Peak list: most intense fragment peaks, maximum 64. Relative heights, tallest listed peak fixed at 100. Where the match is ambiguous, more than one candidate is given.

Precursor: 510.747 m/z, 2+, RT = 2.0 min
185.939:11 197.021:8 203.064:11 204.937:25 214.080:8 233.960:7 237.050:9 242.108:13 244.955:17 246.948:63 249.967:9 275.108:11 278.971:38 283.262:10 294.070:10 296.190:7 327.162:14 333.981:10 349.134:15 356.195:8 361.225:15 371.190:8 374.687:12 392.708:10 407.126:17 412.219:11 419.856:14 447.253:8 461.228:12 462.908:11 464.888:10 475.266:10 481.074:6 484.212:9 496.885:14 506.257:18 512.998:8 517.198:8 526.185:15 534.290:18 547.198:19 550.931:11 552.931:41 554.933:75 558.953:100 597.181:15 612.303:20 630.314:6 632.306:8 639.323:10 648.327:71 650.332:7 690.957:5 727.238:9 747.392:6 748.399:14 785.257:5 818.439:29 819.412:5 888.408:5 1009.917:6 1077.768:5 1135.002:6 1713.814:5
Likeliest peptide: SDAVNSSGGVK
Confidence: strong, 90%
Mods: none
Calculated monoisotopic mass: 1019.4884 Da
Intensity explained: 15%
Backbone bonds with an ion: 5 of 10
Observed mass: 1019.479 Da
Residues the ladder does not order: S1-D2, S7-K11
What each peak is: 203.064 is b2; 447.253 is y5; 534.290 is y6; 630.314 is y7-H2O; 648.327 is y7; 747.392 is y8; 818.439 is y9

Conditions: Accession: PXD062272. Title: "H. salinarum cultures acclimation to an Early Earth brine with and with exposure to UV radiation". The sample derives from Halobacterium salinarum NRC-1. Cell envelopes isolated by ultracentrifugation and sucrose gradient; proteins isolated by methanol/chloroform/water extraction, then reduced, alkylated, trypsin-digested and C18-desalted; reversed-phase UHPLC on ESI-Q-TOF (maXis II), positive mode, data-dependent MS/MS. Conditions of this sample: strain: NRC-1; material: cell envelope extract; extract: cell envelope proteins, tryptic digest. enzyme=trypsin. Which instrument? maXis.